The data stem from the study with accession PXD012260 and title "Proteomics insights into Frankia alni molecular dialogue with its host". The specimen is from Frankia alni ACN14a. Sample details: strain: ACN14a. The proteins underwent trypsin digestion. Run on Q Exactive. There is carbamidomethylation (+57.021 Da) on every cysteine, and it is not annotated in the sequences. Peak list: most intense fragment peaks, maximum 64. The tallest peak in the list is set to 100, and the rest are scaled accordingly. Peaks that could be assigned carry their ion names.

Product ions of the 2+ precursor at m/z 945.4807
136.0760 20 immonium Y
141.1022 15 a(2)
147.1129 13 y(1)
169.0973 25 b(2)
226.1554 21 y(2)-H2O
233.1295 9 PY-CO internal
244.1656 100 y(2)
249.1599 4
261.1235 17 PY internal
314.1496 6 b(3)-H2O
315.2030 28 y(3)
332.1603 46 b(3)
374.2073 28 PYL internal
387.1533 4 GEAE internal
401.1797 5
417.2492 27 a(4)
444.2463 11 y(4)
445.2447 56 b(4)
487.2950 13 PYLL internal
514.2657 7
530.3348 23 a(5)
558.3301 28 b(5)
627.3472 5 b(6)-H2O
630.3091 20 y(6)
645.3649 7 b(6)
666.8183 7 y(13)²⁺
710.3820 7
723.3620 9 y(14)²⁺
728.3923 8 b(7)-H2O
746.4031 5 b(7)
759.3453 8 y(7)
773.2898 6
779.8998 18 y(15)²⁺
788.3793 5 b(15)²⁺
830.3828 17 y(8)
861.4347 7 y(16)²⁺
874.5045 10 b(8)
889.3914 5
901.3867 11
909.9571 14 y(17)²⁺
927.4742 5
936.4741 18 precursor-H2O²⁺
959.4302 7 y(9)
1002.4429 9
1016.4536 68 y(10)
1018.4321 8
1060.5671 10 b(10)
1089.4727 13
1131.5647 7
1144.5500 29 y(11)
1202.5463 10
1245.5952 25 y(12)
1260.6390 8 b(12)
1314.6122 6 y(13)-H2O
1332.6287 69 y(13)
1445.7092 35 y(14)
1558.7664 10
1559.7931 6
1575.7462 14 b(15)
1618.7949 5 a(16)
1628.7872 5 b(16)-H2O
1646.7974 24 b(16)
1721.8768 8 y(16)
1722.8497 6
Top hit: APYLLSTKGEAEGEEAPK [99%]
Modified residues: none; Formula: C83H132N20O30; Theoretical neutral mass: 1888.9418 Da; Error: +2.7 ppm; Matched intensity: 89%; Bond coverage: 16 of 17; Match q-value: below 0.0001; Organism: Frankia alni